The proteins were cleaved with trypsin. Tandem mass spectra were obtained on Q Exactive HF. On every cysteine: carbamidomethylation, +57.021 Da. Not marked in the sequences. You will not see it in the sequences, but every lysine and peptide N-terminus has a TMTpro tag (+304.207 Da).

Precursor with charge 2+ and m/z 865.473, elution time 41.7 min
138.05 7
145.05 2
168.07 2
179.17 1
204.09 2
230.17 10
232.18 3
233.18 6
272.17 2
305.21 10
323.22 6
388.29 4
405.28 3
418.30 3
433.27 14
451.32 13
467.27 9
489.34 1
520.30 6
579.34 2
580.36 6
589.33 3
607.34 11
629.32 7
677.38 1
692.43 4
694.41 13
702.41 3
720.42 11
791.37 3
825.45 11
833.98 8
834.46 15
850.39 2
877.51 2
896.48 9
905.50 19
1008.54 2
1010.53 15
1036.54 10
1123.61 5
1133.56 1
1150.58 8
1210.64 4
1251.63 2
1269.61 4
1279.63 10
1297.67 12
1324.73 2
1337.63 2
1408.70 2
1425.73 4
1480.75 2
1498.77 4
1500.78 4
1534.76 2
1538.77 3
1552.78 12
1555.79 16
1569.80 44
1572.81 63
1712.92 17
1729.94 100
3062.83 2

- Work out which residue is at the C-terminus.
  K (lysine).

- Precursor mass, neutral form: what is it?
  First m/z − 1.00728, then × 2: 1728.931 Da.

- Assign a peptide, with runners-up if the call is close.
  QSSINAMNEK 0.99

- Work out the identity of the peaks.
  1729.94: p | 905.50: b6 | 834.46: b5 | 1010.53: y6 | 433.27: b1 | 694.41: y3 | 451.32: y1 | 1297.67: y9 | 825.45: y4 | 720.42: b4 | 607.34: b3 | 1036.54: b7 | 1279.63: b9 | 305.21: intact tag | 896.48: y5 | 1150.58: b8 | 520.30: b2 | 580.36: y2 | 1123.61: y7 | 1210.64: y8 | 692.43: a4 | 405.28: a1 | 589.33: b3-18 | 702.41: b4-18 | 877.51: a6 | 579.34: a3 | 1251.63: a9 | 1008.54: a7 | 677.38: y3-17 | 1133.56: b8-17

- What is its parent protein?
  Dystonin (Dst, A0A8I5ZQD4), residues 4304 to 4313; the same sequence is also encoded elsewhere (other genes: 1).

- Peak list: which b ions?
  b1, b2, b3, b4, b5, b6, b7, b8 and b9.

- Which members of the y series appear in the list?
  y1, y2, y3, y4, y5, y6, y7, y8 and y9.

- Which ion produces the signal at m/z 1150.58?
  m/z 1150.58 is identified as b8, representing the first 8 residues (QSSINAMN), charge 1+.